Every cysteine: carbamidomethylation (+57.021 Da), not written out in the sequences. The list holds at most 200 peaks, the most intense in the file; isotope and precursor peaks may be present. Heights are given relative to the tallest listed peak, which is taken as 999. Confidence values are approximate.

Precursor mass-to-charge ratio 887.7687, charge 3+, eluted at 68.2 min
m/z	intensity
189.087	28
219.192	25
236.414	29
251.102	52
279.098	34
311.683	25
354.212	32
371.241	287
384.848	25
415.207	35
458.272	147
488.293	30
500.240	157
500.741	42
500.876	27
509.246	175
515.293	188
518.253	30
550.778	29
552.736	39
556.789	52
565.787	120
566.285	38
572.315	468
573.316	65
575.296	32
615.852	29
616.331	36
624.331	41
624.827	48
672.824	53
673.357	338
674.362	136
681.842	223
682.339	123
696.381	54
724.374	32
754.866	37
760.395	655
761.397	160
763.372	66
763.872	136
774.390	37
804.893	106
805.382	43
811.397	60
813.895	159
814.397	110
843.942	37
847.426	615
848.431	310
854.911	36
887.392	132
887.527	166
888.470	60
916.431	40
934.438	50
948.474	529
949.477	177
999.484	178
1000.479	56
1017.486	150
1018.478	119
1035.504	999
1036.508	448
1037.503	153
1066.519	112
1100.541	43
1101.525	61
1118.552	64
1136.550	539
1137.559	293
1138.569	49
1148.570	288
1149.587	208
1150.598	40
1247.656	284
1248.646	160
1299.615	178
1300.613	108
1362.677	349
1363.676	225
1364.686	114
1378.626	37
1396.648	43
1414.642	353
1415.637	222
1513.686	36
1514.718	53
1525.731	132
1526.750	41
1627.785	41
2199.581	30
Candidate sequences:
  KVTGTEGSSSTLVDYTSTSSTGGSPVR, probability 99%
Theoretical neutral mass: 2660.2777 Da
Organism: Homo sapiens
Precursor neutral mass: 2660.284 Da
Residues whose order the peaks leave open: K1-E6, T18-T21, P25-R27
Peak identities: 371.241 = y3+; 458.272 = y4+; 515.293 = y5+; 572.315 = y6+; 948.474 = y10+; 1136.550 = y12+; 1299.615 = y13+; 1414.642 = y14+; 1513.686 = y15+; 616.331 = b6+; 673.357 = b7+; 760.395 = b8+; 847.426 = b9+; 934.438 = b10+; 1035.504 = b11+; 518.253 = b11++; 1148.570 = b12+; 1247.656 = b13+; 624.331 = b13++; 1362.677 = b14+; 681.842 = b14++; 1525.731 = b15+; 763.372 = b15++; 813.895 = b16++; 354.212 = y3-NH3+; 1118.552 = y12-H2O+; 1396.648 = y14-H2O+; 415.207 = b9-H2O++; 916.431 = b10-H2O+; 1017.486 = b11-H2O+; 509.246 = b11-H2O++; 565.787 = b12-H2O++; 672.824 = b14-H2O++; 754.866 = b15-NH3++; 804.893 = b16-H2O++; 805.382 = b16-NH3++; 189.087 = internal ST; 251.102 = internal DY-CO; 279.098 = internal DY; 566.285 = b12-H2O++ M+1; 573.316 = y6+ M+1; 624.827 = b13++ M+1; 674.362 = b7+ M+1; 682.339 = b14++ M+1; 761.397 = b8+ M+1; 814.397 = b16++ M+1; 848.431 = b9+ M+1; 949.477 = y10+ M+1; 1036.508 = b11+ M+1; 1037.503 = b11+ M+2; 1137.559 = y12+ M+1; 1138.569 = y12+ M+2; 1300.613 = y13+ M+1; 1363.676 = b14+ M+1; 1364.686 = b14+ M+2; 1415.637 = y14+ M+1

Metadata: Sample organism: Homo sapiens. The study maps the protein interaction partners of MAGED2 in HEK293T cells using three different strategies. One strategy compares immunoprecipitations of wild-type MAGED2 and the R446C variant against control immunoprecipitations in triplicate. Conditions of this sample: strain: HEK293T; material: cells. The peptides result from digestion with trypsin. Fragmentation mode: HCD.